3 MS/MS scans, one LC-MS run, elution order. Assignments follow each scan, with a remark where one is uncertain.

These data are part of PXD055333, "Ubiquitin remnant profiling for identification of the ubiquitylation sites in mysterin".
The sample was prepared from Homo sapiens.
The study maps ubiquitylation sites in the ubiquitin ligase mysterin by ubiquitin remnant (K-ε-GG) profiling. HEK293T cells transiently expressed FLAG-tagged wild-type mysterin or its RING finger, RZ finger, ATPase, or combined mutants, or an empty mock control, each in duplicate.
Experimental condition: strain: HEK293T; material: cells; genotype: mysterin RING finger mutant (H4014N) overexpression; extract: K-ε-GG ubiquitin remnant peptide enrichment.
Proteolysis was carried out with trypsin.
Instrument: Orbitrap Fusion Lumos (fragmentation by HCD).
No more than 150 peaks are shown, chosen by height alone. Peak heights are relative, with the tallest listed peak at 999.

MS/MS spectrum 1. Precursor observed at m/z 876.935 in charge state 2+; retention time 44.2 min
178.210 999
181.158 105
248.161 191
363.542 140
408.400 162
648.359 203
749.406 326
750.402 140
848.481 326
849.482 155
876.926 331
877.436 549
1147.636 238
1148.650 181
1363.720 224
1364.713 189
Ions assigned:
ion	m/z
y2 +TK	248.161
y6	648.359
y7 +T	749.406
y8 +V	848.481
y10 +GK[GG]	1147.636
y12 +DT	1363.720
y8 13C	849.482
y10 13C	1148.650
y12 13C	1364.713
Best match: SSNTDTGK[GG]VTGTLETK - highly likely
Modifications: a diglycine remnant of ubiquitin on K8; Neutral mass: 1751.855 Da; Termini: one end was not made by the enzyme

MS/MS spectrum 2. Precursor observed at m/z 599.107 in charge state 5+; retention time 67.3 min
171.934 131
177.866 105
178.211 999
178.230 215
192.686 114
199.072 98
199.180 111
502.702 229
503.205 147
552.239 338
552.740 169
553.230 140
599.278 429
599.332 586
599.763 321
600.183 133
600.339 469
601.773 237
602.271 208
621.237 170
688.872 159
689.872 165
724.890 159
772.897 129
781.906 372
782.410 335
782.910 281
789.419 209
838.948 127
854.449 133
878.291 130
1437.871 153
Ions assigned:
ion	m/z
y11^2	688.872
y13^2 +DA	781.906
b9^2	502.702
b10^2 +V	552.239
b11^2 +V	601.773
y13-H2O^2	772.897
b9^2 13C	503.205
b10^2 13C	552.740
b11^2 13C	602.271
y13^2 13C	782.410
y13^2 13C2	782.910
Best match: DGHHHYEGAVVILDAGAQYGK[GG]VIDRR selected as M+1 - about even
Neutral mass: 2990.499 Da (M+1 peak)

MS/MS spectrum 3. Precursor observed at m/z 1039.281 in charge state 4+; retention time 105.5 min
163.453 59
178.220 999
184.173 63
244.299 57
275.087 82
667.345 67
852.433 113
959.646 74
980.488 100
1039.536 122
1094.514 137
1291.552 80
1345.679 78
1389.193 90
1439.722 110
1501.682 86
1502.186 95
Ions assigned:
ion	m/z
y5	667.345
y7 +GQ	852.433
y8 +Q	980.488
y9 +N	1094.514
Best match: ILPFQYVLC[Carbamidomethyl]AATSPAVK[GG]LHDETLTYLNQGQSYEIR selected as M+1 - about even
Neutral mass: 4153.095 Da (M+1 peak)